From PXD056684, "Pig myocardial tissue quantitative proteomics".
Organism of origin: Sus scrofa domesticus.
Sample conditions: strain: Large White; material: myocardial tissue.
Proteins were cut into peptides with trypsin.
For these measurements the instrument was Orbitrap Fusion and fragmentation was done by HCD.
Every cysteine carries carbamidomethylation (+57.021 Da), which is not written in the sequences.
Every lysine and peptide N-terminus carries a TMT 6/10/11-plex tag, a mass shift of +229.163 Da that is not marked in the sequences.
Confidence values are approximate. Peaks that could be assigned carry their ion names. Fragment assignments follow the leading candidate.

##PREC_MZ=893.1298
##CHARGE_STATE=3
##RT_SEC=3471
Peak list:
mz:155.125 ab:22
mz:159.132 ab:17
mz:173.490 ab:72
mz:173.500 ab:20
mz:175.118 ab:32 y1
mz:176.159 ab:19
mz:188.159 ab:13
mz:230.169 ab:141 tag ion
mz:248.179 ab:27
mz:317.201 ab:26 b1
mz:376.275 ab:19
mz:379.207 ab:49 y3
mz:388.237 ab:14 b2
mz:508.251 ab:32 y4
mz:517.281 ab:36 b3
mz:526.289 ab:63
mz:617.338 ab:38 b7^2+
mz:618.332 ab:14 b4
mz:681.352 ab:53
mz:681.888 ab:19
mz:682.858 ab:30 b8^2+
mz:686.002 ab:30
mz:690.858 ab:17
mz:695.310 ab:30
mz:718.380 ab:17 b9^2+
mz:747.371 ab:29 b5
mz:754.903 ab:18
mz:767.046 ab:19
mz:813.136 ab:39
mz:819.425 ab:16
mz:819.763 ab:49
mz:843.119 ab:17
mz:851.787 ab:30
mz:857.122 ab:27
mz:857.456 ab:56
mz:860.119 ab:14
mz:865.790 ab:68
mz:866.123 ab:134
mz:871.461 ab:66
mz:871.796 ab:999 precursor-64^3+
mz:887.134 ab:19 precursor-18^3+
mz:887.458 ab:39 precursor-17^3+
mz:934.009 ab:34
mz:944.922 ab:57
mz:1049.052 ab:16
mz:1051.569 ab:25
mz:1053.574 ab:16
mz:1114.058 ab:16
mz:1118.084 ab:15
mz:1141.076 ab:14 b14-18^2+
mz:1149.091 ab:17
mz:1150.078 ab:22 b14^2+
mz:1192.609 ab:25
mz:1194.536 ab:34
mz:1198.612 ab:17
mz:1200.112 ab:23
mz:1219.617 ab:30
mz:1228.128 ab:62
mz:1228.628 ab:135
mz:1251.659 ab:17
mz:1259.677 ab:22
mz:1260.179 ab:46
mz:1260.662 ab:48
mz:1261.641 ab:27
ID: SAETEKEMATM(ox)KEEFGR [0.75]; or SAETEKEM(ox)ATMKEEFGR [0.15]
Same sequence; the site is what is uncertain.